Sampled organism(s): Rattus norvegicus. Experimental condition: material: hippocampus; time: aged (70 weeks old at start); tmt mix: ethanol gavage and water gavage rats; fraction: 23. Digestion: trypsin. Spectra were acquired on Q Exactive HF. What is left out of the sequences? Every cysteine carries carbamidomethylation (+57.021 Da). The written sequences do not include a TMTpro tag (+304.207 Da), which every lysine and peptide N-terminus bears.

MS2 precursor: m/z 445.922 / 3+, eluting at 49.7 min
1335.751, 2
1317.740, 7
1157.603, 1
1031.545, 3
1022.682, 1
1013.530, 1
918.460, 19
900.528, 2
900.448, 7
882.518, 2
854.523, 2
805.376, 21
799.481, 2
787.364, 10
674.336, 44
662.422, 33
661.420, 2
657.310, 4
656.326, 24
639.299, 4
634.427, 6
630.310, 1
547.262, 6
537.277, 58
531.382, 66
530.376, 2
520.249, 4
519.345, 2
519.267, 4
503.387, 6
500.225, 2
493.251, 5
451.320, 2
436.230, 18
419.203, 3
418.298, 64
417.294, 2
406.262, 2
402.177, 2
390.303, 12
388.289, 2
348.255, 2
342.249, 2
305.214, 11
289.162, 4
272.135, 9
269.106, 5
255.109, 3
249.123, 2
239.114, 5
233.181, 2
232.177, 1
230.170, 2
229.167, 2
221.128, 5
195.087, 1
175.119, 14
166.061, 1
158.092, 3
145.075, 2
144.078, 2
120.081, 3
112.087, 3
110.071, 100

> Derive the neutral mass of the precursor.
Applying (m/z − 1.00728) × 3 yields 1334.744 Da.

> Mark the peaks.
175.119: y1 +R
289.162: y2 +N
436.230: y3 +F
537.277: y4 +T
674.336: y5 +H
805.376: y6 +M
918.460: y7 +L
418.298: b1 +L
531.382: b2 +L
662.422: b3 +M
799.481: b4 +H
900.528: b5 +T
158.092: y1-NH3
272.135: y2-NH3
419.203: y3-NH3
519.267: y4-H2O
520.249: y4-NH3
656.326: y5-H2O
657.310: y5-NH3
787.364: y6-H2O
900.448: y7-H2O
882.518: b5-H2O
390.303: a1
503.387: a2
634.427: a3
1335.751: parent
221.128: int. TF-CO
239.114: int. HT
249.123: int. TF
269.106: int. MH
500.225: int. HTFN
110.071: imm(H)
112.087: imm(R-NH3)
120.081: imm(F)
305.214: intact tag

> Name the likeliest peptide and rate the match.
LLMHTFNR [almost certain]

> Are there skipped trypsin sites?
None present.

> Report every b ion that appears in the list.
b1, b2, b3, b4 and b5.

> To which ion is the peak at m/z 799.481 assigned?
At m/z 799.481 the ion is b4, which denotes the first 4 residues (LLMH), charge 1+.